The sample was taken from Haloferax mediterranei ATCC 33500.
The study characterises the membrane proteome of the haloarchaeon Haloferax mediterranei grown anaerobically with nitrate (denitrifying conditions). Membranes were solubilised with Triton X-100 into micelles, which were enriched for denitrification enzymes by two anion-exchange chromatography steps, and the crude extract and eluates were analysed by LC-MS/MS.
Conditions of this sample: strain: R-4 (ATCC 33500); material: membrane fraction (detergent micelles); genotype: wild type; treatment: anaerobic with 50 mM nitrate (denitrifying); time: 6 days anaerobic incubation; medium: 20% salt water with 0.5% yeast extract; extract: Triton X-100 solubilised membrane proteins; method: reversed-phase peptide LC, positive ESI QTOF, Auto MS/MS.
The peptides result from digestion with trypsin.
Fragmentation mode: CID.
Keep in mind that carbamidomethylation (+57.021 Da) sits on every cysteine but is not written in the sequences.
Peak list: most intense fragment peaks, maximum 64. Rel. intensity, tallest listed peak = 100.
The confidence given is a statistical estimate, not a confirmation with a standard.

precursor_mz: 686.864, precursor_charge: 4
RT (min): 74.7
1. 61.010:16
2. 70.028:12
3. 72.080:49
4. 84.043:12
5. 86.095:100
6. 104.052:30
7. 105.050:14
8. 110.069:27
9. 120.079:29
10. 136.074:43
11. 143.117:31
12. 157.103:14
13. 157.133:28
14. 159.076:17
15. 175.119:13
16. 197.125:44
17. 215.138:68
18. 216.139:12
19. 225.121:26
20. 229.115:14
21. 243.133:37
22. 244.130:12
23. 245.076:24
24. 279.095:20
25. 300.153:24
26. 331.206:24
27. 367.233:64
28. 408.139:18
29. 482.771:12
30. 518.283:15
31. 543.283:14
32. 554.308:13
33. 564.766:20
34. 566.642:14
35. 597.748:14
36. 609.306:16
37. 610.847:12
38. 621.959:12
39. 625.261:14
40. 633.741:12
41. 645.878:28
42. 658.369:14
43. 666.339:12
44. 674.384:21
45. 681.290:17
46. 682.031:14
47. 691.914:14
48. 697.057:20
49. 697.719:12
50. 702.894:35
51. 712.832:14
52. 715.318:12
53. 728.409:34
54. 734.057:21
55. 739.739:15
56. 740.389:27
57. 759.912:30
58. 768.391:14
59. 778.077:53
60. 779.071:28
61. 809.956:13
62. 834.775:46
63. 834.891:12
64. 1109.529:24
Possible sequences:
1. ELGIDEDKLNVNGGAIALGHPLGASGAR (90%)
Chemical formula: C117H194N36O40 | Theoretical neutral mass: 2743.4253 Da | Explained intensity: 48% | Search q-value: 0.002 | Source protein: acetyl-CoA C-acyltransferase (paaJ, I3R638) | Position in protein: 315-342 | Precursor neutral mass: 2743.427 Da | Order taken from the database: E1-L2, E6-D7, K8-V11, A15-A17, L18-H20, P21-A27
Peak assignments: Imm-V = 72.080 | Imm-E-18 = 84.043 | Imm-L/I = 86.095 | Imm-H = 110.069 | internal-AS = 159.076 | y1 = 175.119 | a2 = 215.138 | a2 13C = 216.139 | b2-18 = 225.121 | b2 = 243.133 | internal-DK = 244.130 | internal-DE = 245.076 | b3 = 300.153 | y11^2+ = 518.283 | y14^2+ = 645.878 | y21^3+ = 658.369 | y15^2+ = 674.384 | y16^2+ = 702.894 | y8 = 728.409 | y23^3+ = 739.739 | y17^2+ = 759.912 | y24^3+ = 778.077 | y26^3+ = 834.775 | b10-18 = 1109.529